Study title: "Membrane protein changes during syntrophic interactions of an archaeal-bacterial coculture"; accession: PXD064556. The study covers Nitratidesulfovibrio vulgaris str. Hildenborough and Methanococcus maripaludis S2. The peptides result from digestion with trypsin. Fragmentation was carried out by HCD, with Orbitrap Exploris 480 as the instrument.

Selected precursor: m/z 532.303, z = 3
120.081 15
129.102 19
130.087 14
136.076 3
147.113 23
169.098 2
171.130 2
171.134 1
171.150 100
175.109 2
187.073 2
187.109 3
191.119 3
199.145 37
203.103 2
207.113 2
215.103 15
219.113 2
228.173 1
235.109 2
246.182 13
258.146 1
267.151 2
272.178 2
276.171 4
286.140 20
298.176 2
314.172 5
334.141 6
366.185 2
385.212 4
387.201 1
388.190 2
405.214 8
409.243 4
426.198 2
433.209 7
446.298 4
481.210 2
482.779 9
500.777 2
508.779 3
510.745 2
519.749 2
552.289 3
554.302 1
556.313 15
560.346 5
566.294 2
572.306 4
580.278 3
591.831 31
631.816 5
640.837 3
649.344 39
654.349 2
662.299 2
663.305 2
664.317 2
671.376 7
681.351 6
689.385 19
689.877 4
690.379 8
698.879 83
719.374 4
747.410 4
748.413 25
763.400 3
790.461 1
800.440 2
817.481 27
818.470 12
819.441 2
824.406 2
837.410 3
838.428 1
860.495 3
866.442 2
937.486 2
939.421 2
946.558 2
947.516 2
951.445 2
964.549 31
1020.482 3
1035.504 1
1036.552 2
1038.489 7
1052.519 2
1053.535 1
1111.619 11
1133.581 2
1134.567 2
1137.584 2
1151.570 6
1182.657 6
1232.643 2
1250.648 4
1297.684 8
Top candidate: VVVDAFFKENSLVK
Reliability: very high, 99%
Cleavages seen: 12 of 13
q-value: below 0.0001
Source protein: DNA-directed RNA polymerase (rpoB2, Q6LXJ0)
Position in protein: 5-18
Taxon: Methanococcus maripaludis
Measured neutral mass: 1593.887 Da
Order not fixed by the main ion series: S11-L12
Identified fragments:
ion	m/z
a2	171.150
y12(2+)	698.879
y11(2+)	649.344
b2	199.145
y8	964.549
y10(2+)	591.831
y7	817.481
y13(2+)	748.413
y1	147.113
int VDA	286.140
y6	689.385
y1-H2O	129.102
int VD	215.103
y9(2+)	556.313
Imm-F	120.081
y1-NH3	130.087
y2	246.182
y9	1111.619
y8(2+)	482.779
y11	1297.684
int FKE	405.214
int VDAF	433.209
y6-H2O	671.376
y10	1182.657
int DAF	334.141
int VVD	314.172
y5	560.346
y12-H2O(2+)	689.877
y7(2+)	409.243
int FK	276.171
int VVDA	385.212
y4	446.298
y11-NH3(2+)	640.837
int AF-CO	191.119
int VD-CO	187.109
int AF	219.113
int DAFF	481.210
y8-NH3	947.516
int AFF	366.185
int DA	187.073
b10-H2O(2+)	566.294
y2-H2O	228.173
int KE	258.146
int FKE-H2O	387.201